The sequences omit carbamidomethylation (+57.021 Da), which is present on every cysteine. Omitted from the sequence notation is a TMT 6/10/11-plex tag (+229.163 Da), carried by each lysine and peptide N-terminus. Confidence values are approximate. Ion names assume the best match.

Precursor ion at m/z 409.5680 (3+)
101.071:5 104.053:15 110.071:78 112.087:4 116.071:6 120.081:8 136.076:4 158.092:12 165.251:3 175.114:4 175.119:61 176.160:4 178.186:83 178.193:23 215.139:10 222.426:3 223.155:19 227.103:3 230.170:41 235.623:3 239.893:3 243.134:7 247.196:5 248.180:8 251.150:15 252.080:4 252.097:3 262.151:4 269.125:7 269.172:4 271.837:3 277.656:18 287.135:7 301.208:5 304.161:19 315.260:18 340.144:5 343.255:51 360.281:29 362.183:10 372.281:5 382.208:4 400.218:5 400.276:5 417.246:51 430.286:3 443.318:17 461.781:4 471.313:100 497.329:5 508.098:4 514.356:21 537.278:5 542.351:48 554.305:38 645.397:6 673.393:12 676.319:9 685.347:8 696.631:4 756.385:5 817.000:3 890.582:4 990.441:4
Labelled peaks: 101.071 (imm Q) | 104.053 (imm M) | 110.071 (imm H) | 112.087 (imm R-NH3) | 158.092 (y1-NH3) | 175.119 (y1) | 215.139 (internal-LE-CO) | 223.155 (internal-HL-CO) | 230.170 (cleaved tag) | 243.134 (internal-LE) | 251.150 (internal-HL) | 277.656 (y4 2+) | 287.135 (y2-NH3) | 304.161 (y2) | 315.260 (a1) | 340.144 (internal-AMH) | 343.255 (b1) | 400.218 (y3-NH3) | 417.246 (y3) | 443.318 (a2) | 471.313 (b2) | 514.356 (a3) | 537.278 (y4-NH3) | 542.351 (b3) | 554.305 (y4) | 645.397 (a4) | 673.393 (b4) | 685.347 (y5) | 756.385 (y6)
First choice: LQAMHLER - very strong
Modified residues: only the fixed ones
Molecular formula: C50[13C]4H92N15[15N]O14S
Calculated mass: 1225.6804 Da
Bonds covered: 7 of 7
Measured neutral mass: 1225.682 Da

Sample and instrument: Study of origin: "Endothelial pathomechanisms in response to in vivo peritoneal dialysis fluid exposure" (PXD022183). Species: Homo sapiens. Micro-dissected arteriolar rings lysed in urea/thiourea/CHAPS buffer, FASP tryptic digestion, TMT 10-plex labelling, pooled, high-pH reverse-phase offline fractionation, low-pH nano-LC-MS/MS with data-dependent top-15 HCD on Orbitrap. The peptides come from proteins digested with trypsin. The spectra come from Q Exactive, and fragmentation was by HCD.